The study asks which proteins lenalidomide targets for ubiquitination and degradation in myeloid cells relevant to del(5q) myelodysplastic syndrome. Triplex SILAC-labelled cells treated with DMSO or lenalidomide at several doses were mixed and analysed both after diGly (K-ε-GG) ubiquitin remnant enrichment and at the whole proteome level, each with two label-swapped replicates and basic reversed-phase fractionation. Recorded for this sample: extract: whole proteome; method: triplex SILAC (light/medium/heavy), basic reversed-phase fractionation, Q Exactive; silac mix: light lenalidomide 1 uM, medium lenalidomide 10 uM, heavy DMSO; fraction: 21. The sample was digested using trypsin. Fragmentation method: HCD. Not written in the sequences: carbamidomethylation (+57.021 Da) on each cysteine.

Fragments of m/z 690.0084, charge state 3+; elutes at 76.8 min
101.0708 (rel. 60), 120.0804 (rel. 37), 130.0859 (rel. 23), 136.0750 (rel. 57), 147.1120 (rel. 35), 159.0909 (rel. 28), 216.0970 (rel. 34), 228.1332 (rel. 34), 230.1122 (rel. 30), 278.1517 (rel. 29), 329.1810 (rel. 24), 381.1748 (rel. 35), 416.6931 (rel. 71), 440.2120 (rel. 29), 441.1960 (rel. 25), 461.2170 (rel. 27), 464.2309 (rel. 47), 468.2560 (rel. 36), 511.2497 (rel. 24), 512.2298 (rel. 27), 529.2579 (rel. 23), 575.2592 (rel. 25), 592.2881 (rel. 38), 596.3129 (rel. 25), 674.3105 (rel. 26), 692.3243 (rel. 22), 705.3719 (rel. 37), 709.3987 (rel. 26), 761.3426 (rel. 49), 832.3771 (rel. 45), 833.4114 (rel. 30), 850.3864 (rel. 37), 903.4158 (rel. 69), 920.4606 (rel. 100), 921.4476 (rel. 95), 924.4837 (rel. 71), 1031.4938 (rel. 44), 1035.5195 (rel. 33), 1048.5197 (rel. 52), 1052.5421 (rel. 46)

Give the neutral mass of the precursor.
M = (m/z − 1.00728) × 3 = 2067.003 Da.

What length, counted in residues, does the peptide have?
Residue count: 18.

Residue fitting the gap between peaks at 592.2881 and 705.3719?
The gap amounts to 113.0838; the matching residue is leucine or isoleucine (L/I) at residue mass 113.0841.

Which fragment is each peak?
a1 = 101.0708, y1-NH3 = 130.0859, Imm-Y = 136.0750, y1 = 147.1120, Imm-W = 159.0909, int QS = 216.0970, int VQ = 228.1332, b2 = 230.1122, y2 = 278.1517, b3 = 329.1810, b4-H2O = 440.2120, b4-NH3 = 441.1960, y3 = 464.2309, b5-H2O = 511.2497, b5-NH3 = 512.2298, b5 = 529.2579, y4-NH3 = 575.2592, y4 = 592.2881, b6-H2O = 674.3105, b6 = 692.3243, y5 = 705.3719, b7-H2O = 761.3426, b8-H2O = 832.3771, b8 = 850.3864, b9-H2O = 903.4158, y7 = 920.4606, y8-NH3 = 1031.4938, y8 = 1048.5197

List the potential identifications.
QTVEAYSAAVQSQLQWMK
Confidence: 0.99